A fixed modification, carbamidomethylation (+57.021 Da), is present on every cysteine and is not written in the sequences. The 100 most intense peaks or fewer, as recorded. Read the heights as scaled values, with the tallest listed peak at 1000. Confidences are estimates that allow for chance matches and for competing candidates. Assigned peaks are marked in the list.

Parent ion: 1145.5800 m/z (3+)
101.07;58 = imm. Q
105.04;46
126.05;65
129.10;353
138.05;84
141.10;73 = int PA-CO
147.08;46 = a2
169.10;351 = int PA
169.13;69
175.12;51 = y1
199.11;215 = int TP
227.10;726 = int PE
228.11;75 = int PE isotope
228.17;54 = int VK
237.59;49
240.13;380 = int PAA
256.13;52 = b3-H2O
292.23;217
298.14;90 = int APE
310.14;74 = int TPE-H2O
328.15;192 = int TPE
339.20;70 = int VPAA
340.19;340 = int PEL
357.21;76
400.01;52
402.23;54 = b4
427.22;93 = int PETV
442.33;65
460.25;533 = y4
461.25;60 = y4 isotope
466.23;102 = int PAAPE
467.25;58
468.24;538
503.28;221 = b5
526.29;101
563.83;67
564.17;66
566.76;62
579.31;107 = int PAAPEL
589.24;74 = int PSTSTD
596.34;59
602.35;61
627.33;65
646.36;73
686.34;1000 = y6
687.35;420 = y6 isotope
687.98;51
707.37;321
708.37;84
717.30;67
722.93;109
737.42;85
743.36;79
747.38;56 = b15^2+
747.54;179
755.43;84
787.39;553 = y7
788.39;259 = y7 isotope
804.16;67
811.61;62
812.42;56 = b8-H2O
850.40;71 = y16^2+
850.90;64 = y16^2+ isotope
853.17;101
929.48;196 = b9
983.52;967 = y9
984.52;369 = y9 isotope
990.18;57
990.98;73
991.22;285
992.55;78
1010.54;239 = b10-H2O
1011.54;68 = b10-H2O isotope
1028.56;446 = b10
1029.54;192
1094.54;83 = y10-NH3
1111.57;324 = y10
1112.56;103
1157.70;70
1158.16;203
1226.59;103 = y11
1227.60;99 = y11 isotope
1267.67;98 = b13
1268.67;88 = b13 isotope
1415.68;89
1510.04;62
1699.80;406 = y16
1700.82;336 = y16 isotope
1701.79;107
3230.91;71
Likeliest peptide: SSVKTPETVVPAAPELQ(deam)PSTSTDQPVTPEPTSR [80%] or SSVKTPETVVPAAPELQPSTSTDQPVTPEPTSR picked at isotope +1 [10%]
From protein: Mediator of DNA damage checkpoint protein 1 (MDC1, Q14676)
Protein positions: 1522-1554
Precursor neutral mass: 3433.718 Da

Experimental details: Organism of origin: Homo sapiens. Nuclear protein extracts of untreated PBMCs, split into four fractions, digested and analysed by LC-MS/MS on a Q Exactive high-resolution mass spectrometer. The sample: material: peripheral blood mononuclear cells; treatment: untreated control; extract: nuclear proteins; method: Q Exactive LC-MS/MS. Proteins were subjected to digestion with trypsin. Ion dissociation was performed by HCD.